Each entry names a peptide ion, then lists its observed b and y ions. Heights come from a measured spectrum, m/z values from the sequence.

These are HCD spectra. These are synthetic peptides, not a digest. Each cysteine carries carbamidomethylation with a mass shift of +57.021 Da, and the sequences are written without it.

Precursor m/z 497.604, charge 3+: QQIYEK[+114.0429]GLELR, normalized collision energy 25
175.119   5 (y1), 257.124   8 (b2), 265.668   3 (y4²⁺), 288.203   21 (y2), 294.179   1 (y5²⁺)
370.208   4 (b3), 415.248   38 (y6²⁺), 417.246   38 (y3), 452.730   3 (b6²⁺), 479.769   16 (y7²⁺)
530.330   24 (y4), 533.272   5 (b4), 561.301   46 (y8²⁺), 587.351   100 (y5), 617.843   24 (y9²⁺)
662.314   8 (b5), 681.872   1 (y10²⁺), 829.489   9 (y6), 958.532   4 (y7), 1121.595   1 (y8)

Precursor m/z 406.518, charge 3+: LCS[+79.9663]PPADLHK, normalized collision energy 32
147.113   46 (y1), 199.132   6 (y3²⁺), 274.122   23 (b2), 284.172   57 (y2), 340.690   20 (y6²⁺)
389.216   26 (y7²⁺), 397.256   36 (y3), 441.120   29 (b3), 512.283   45 (y4), 583.320   48 (y5)
680.373   100 (y6), 777.425   34 (y7)

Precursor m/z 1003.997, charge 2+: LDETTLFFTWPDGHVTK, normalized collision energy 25
147.113   3 (y1), 229.118   7 (b2), 248.160   11 (y2), 347.229   9 (y3), 358.161   9 (b3)
459.209   9 (b4), 484.288   4 (y4), 541.309   22 (y5), 560.256   15 (b5), 656.336   9 (y6)
667.830   3 (y11²⁺), 673.340   19 (b6), 724.372   1 (y12²⁺), 753.389   100 (y7), 774.896   5 (y13²⁺)
820.409   14 (b7), 825.420   7 (y14²⁺), 889.941   8 (y15²⁺), 939.468   57 (y8), 947.455   3 (y16²⁺)
967.477   7 (b8), 1040.516   69 (y9), 1068.525   5 (b9), 1187.584   88 (y10), 1254.604   3 (b10)
1334.653   92 (y11), 1447.737   23 (y12), 1548.785   9 (y13), 1649.832   3 (y14), 1759.833   4 (b15)

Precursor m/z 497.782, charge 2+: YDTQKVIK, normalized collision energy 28
147.113   85 (y1), 260.197   30 (y2), 279.098   59 (b2), 358.737   52 (y6²⁺), 359.265   5 (y3)
368.187   6 (b6²⁺), 416.250   38 (y7²⁺), 487.360   16 (y4), 508.204   6 (b4), 615.419   18 (y5)
636.299   10 (b5), 716.466   100 (y6), 735.367   44 (b6), 831.493   83 (y7), 848.451   39 (b7)

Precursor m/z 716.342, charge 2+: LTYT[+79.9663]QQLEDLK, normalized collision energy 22
147.113   50 (y1), 215.139   36 (b2), 260.197   59 (y2), 375.224   60 (y3), 504.266   57 (y4)
609.276   100 (y9²⁺), 617.350   31 (y5), 659.800   51 (y10²⁺), 687.275   26 (b5), 745.409   58 (y6)
873.468   35 (y7), 1054.482   37 (y8), 1172.487   52 (b9), 1217.545   41 (y9), 1285.571   29 (b10)

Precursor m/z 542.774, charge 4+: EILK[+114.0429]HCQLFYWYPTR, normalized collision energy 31
175.119   9 (y1), 187.113   13 (y3²⁺), 243.134   5 (b2), 268.645   4 (y4²⁺), 276.167   5 (y2)
373.219   100 (y3), 512.256   1 (b7²⁺), 536.283   25 (y4), 568.798   2 (b8²⁺), 642.332   6 (b9²⁺)
722.362   7 (y5), 723.864   7 (b10²⁺), 816.903   3 (b11²⁺), 885.425   2 (y6), 1136.588   1 (b8)
1283.656   1 (b9)

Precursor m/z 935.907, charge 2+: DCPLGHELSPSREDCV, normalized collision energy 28
276.065   20 (b2), 278.117   5 (y2), 373.118   8 (b3), 486.202   4 (b4), 543.223   5 (b5)
664.799   9 (y11²⁺), 678.288   2 (y5), 680.282   13 (b6), 693.309   10 (y12²⁺), 739.838   7 (b13²⁺)
765.320   3 (y6), 797.352   25 (b14²⁺), 798.378   100 (y14²⁺), 809.325   13 (b7), 862.372   30 (y7)
877.367   9 (b15²⁺), 878.393   67 (y15²⁺), 922.409   14 (b8), 949.404   27 (y8), 1009.441   10 (b9)
1062.488   18 (y9), 1191.531   17 (y10), 1328.590   9 (y11), 1385.611   13 (y12), 1595.748   2 (y14)

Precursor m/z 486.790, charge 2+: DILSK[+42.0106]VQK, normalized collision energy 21
147.113   9 (y1), 229.118   54 (b2), 275.171   3 (y2), 342.202   12 (b3), 372.734   44 (y6²⁺)
374.240   4 (y3), 429.234   2 (b4), 429.276   1 (y7²⁺), 544.345   7 (y4), 599.340   2 (b5)
631.377   51 (y5), 698.408   3 (b6), 744.461   100 (y6), 826.467   3 (b7)